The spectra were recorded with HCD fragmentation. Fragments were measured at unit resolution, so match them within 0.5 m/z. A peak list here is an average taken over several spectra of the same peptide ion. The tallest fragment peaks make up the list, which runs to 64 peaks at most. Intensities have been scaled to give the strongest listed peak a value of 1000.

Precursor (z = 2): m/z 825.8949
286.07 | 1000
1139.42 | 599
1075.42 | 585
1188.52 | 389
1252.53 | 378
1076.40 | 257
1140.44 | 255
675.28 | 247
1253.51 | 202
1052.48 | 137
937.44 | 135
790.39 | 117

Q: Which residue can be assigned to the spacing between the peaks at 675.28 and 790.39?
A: Gap: 115.11 | Match: aspartate (D) | Residue mass: 115.03

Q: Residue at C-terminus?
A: Arginine, symbol R.

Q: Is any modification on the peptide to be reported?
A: Yes, the peptide carries oxidation on M8 and carbamidomethylation on C13.

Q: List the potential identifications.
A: DGLIISDM(+15.99)DLNLC(+57.02)R 99%

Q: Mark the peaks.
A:
b3: 286.07
y9: 1139.42
y10: 1252.53
y9 iso1: 1140.44
y5: 675.28
y10 iso1: 1253.51
y8: 1052.48
y7: 937.44
y6: 790.39

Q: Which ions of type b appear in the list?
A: b3.

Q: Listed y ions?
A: y5, y6, y7, y8, y9 and y10.